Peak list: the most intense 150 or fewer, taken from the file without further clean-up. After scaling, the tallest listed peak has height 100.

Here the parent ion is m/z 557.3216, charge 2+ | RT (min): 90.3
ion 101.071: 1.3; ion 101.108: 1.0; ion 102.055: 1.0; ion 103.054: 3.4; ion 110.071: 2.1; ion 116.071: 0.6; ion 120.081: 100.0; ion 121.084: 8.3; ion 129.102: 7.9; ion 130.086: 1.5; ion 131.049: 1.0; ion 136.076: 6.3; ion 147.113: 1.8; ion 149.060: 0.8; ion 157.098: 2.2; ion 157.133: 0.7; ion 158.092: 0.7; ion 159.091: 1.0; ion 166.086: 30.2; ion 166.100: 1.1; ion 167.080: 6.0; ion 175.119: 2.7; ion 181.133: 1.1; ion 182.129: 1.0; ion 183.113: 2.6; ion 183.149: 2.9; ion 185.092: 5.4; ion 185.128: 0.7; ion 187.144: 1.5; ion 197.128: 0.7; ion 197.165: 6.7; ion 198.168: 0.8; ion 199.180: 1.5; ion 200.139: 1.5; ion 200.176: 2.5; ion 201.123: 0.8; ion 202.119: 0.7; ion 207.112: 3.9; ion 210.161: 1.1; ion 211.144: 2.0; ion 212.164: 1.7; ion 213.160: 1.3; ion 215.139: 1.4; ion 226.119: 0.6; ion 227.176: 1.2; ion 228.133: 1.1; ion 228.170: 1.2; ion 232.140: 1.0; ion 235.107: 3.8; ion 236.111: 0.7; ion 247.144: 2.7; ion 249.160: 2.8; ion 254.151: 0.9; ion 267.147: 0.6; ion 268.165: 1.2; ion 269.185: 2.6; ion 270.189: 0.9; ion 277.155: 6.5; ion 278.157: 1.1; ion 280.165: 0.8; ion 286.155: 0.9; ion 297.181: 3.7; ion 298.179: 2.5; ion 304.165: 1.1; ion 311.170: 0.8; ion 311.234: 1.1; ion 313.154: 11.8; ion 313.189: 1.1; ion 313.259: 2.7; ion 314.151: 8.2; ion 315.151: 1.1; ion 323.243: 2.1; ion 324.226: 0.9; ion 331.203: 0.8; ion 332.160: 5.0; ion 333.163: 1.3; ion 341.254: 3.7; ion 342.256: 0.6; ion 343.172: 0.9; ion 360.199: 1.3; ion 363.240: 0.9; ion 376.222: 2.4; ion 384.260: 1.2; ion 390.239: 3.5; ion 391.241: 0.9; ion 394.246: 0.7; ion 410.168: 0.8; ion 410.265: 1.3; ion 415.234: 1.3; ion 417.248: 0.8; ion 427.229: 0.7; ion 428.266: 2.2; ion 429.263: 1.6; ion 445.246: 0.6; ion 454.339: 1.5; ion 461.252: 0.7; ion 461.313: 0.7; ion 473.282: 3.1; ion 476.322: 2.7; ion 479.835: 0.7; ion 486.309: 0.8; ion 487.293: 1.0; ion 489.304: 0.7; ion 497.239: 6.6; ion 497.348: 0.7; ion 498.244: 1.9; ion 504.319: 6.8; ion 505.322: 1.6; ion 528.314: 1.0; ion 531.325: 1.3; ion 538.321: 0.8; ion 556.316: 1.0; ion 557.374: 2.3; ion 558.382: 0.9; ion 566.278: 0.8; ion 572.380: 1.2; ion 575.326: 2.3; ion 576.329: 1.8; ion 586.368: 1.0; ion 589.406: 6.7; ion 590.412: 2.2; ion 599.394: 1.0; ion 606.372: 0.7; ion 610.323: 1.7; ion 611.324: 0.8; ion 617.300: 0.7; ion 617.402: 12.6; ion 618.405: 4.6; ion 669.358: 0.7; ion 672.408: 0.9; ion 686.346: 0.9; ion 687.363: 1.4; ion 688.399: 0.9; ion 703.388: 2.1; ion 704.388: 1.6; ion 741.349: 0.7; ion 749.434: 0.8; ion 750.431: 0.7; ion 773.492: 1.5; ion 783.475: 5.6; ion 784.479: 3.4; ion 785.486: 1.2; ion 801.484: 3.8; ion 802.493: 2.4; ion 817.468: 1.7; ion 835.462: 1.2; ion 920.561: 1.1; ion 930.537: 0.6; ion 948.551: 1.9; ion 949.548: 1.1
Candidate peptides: {"KVLYLPSFF": "99%"}
Mods: none
Elemental formula: C58H84N10O12
Monoisotopic mass: 1112.6270 Da
Mass error: +1.5 ppm
Explained intensity: 70%
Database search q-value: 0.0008
Protein: Mitochondrial carrier homolog 1 (MTCH1, Q9NZJ7)
Measured neutral mass: 1112.629 Da
Cleavage: one end was not made by the enzyme
Peak identities:
| m/z | ion |
|---|---|
| 101.108 | a_1 |
| 120.081 | immonium F |
| 121.084 | immonium F iso1 |
| 136.076 | immonium Y |
| 157.098 | internal PS-CO |
| 166.086 | y_1 |
| 167.080 | internal PS-H2O |
| 185.092 | internal PS |
| 200.176 | a_2 |
| 207.112 | internal SF-CO |
| 210.161 | b_2-H2O |
| 211.144 | b_2-NH3 |
| 213.160 | internal VL |
| 228.170 | b_2 |
| 235.107 | internal SF |
| 236.111 | internal SF iso1 |
| 249.160 | internal LY-CO |
| 277.155 | internal LY |
| 278.157 | internal LY iso1 |
| 313.154 | y_2 |
| 313.259 | a_3 |
| 314.151 | internal PSF-H2O |
| 315.151 | internal PSF-H2O iso1 |
| 323.243 | b_3-H2O |
| 324.226 | b_3-NH3 |
| 332.160 | internal PSF |
| 333.163 | internal PSF iso1 |
| 341.254 | b_3 |
| 342.256 | b_3 iso1 |
| 376.222 | internal VLY |
| 390.239 | internal LYL |
| 391.241 | internal LYL iso1 |
| 445.246 | internal LPSF |
| 476.322 | a_4 |
| 486.309 | b_4-H2O |
| 487.293 | b_4-NH3 |
| 489.304 | internal VLYL |
| 497.239 | y_4 |
| 498.244 | y_4 iso1 |
| 504.319 | b_4 |
| 505.322 | b_4 iso1 |
| 589.406 | a_5 |
| 590.412 | a_5 iso1 |
| 599.394 | b_5-H2O |
| 610.323 | y_5 |
| 611.324 | y_5 iso1 |
| 617.402 | b_5 |
| 618.405 | b_5 iso1 |
| 773.492 | a_7 |
| 783.475 | b_7-H2O |
| 784.479 | b_7-H2O iso1 |
| 785.486 | b_7-H2O iso2 |
| 801.484 | b_7 |
| 802.493 | b_7 iso1 |
| 920.561 | a_8 |
| 930.537 | b_8-H2O |
| 948.551 | b_8 |
| 949.548 | b_8 iso1 |

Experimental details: Sample from Homo sapiens. Sample conditions: strain: VCaP; material: prostate cancer cell line. Protein digestion was performed with trypsin. Instrument: Q Exactive Plus; fragmentation: HCD.